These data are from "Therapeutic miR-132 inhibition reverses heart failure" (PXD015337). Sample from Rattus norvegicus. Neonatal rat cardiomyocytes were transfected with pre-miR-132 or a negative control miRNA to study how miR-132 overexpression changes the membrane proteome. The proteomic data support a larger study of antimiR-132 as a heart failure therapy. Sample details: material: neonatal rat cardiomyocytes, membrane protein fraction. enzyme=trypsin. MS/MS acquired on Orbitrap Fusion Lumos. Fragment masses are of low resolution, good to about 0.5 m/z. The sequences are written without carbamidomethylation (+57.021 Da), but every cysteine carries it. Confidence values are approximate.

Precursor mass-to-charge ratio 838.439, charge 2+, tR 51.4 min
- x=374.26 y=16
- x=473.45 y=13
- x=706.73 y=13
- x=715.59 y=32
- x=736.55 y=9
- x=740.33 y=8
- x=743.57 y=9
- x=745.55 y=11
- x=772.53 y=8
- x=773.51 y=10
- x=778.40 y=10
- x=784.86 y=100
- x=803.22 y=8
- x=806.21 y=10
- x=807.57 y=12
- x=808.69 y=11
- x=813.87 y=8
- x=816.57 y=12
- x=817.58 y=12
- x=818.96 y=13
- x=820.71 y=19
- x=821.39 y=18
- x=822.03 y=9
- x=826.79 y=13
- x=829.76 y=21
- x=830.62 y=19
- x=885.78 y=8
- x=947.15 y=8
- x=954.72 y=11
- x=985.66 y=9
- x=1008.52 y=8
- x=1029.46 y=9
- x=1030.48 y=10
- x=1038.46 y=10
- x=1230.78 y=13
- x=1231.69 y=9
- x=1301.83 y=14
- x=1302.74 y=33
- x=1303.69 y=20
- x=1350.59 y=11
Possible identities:
1) VFQANNDATELVLNK - 90%
Elemental formula: C73H118N20O25; Calculated mass: 1674.8577 Da; Explained intensity: 34%; Cleavages seen: 6 of 14; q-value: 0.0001; Protein: Neuropilin-2 (Nrp2, O35276); Position in protein: 383-397; Residues whose order the peaks leave open: V1-Q3, N5-A8, E10-L11, L13-K15
Labelled peaks: [(374.26, "y3"), (473.45, "y4"), (715.59, "y6"), (816.57, "y7"), (1230.78, "y11"), (1301.83, "y12"), (1302.74, "b12"), (985.66, "y9-17"), (772.53, "b7-17"), (829.76, "p-18^2"), (1231.69, "y11 isotope"), (1303.69, "b12 isotope")]